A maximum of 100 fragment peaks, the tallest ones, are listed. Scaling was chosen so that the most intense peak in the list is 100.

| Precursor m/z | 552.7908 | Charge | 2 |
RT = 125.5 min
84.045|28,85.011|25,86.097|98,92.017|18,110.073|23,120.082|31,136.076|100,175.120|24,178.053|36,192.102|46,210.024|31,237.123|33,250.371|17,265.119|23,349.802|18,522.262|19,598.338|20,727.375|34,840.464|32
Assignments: 175.120 [y1 +R]; 598.338 [y4 +YLF]; 727.375 [y5 +E]; 840.464 [y6 +I]; 265.119 [b2 +YT]; 237.123 [a2]; 84.045 [immonium E-H2O]; 86.097 [immonium L/I]; 120.082 [immonium F]; 136.076 [immonium Y]
Leading candidate: YTIEYLFR
Certainty: secure
Chemical formula: C54H77N11O14
Theoretical neutral mass: 1103.5651 Da
Share of listed intensity explained: 65%
Backbone bonds with an ion: 4 of 7
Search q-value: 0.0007
From protein: Ribosomal protein L9 domain-containing protein (LtaPh_0802300, A0A640K9C0)
Location: 201-208
Organism: Leishmania tarentolae

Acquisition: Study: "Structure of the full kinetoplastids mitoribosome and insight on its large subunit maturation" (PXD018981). Species listed for the study: Leishmania tarentolae and Trypanosoma cruzi cruzi. Proteins precipitated in cold ammonium acetate/methanol, digested with trypsin, analysed by nanoLC-MS/MS on a Q Exactive Plus with EASY-nanoLC 1000, label-free. Cleaved with trypsin.